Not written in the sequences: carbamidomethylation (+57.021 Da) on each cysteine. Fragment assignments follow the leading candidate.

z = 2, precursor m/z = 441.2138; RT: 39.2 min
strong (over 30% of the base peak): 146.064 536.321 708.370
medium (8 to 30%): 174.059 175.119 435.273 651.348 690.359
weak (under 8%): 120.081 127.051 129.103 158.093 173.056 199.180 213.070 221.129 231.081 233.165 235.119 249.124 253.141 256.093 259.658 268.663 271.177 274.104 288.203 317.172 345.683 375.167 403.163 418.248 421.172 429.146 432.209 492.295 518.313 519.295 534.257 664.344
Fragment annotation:
y6	708.370
y4	536.321
a1	146.064
b1	174.059
y1	175.119
y6-18	690.359
y3	435.273
y5	651.348
y2	288.203
precursor-18^2	432.209
y2-17	271.177
internal GDT	274.104
immonium F	120.081
internal GDT-18	256.093
y6-18^2	345.683
internal GDTF	421.172
b2	231.081
y5-18^2	317.172
b4-18	429.146
internal TF	249.124
y4-17	519.295
y3-17	418.248
y4-18	518.313
y4-18^2	259.658
b2-18	213.070
internal TF-28	221.129
internal GD	173.056
y1-17	158.093
y4^2	268.663
First choice: (ac)-MGDTFIR (very strong, 99%)
Modifications: acetylation on the N-terminus
Chemical formula: C38H60N10O12S
Calculated monoisotopic mass: 880.4113 Da
Mass error: +2.0 ppm
Share of listed intensity explained: 95%
Observed mass: 880.413 Da
Order not fixed by the main ion series: none

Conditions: The biological source of the sample is Homo sapiens. Protein digestion was performed with trypsin. The experiment used HCD for fragmentation.